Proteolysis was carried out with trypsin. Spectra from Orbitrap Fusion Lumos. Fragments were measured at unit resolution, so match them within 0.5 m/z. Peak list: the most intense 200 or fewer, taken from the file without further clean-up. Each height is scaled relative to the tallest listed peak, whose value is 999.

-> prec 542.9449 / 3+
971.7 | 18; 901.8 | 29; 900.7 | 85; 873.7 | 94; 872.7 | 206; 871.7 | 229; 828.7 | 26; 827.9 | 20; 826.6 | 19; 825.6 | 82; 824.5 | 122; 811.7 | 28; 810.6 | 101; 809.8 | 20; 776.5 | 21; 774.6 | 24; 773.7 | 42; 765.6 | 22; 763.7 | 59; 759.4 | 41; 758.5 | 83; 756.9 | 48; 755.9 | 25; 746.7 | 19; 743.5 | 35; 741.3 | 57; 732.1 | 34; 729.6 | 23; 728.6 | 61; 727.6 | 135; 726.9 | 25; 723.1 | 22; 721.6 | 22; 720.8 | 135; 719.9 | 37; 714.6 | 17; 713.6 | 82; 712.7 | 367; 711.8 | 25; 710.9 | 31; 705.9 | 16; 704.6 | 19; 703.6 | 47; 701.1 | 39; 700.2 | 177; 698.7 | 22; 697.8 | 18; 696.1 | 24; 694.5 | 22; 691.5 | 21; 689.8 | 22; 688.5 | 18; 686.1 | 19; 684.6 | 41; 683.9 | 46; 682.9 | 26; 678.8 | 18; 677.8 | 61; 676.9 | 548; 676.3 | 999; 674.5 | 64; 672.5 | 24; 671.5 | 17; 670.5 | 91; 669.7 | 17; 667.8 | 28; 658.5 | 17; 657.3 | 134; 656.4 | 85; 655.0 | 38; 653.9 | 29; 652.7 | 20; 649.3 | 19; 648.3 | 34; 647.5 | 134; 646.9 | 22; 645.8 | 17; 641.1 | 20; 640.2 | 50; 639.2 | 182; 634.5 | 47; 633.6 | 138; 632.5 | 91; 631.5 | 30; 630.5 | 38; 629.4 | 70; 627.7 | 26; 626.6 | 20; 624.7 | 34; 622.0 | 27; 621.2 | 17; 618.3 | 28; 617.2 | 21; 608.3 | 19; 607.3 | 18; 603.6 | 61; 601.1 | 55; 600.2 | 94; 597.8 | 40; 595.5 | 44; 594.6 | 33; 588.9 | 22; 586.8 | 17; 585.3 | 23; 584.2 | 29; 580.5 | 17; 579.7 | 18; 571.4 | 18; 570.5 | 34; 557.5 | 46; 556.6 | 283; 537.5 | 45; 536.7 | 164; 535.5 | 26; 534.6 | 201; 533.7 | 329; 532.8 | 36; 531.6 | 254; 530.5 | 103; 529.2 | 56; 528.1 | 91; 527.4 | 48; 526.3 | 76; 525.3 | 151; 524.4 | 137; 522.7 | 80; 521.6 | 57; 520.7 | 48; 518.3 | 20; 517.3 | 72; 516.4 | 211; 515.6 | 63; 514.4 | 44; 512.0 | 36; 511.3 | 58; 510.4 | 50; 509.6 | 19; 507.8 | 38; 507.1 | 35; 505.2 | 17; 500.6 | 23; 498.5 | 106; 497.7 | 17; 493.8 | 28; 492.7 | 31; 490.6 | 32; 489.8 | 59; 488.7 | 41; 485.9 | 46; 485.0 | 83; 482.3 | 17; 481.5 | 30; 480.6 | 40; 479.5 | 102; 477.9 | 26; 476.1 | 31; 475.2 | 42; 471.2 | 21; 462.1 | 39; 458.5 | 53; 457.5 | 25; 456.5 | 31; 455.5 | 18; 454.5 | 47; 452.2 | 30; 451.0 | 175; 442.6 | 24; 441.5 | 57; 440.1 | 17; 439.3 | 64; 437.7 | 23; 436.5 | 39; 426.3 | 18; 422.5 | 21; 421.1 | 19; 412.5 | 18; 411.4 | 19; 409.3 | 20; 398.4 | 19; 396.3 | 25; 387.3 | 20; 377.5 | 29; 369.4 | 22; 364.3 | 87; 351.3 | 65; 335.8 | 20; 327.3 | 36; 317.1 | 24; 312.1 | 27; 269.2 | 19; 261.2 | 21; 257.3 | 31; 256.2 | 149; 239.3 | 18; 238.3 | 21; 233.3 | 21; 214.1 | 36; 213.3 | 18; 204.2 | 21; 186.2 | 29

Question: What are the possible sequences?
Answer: RGGGGMPGGPGNPLAFGK
Conf.: 0.99

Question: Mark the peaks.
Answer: 204.2 y2, 351.3 y3, 364.3 b9(2+), 422.5 y4, 451.0 y9(2+), 479.5 y10(2+), 498.5 b12(2+), 516.4 b6, 517.3 b6+i, 556.6 y12(2+), 632.5 y6, 639.2 b15(2+), 670.5 b8, 671.5 b8+i, 712.7 b16(2+), 727.6 b9, 728.6 b9+i, 824.5 b10, 825.6 b10+i, 900.7 y9, 901.8 y9+i

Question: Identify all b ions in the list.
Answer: b6, b8, b9, b10, b12, b15 and b16.